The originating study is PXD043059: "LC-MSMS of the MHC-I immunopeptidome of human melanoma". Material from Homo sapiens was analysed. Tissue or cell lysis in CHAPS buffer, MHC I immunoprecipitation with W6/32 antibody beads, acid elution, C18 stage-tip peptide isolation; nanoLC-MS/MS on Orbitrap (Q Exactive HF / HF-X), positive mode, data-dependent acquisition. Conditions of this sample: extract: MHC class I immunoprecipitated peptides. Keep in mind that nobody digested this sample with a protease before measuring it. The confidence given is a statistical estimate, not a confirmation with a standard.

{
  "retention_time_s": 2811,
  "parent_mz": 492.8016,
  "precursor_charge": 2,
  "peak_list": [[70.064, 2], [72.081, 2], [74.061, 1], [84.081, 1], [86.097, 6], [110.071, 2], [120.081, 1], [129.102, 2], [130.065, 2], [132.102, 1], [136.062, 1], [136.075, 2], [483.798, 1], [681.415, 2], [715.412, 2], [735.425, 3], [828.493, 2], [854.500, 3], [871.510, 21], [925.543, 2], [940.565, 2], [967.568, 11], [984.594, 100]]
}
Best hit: unidentified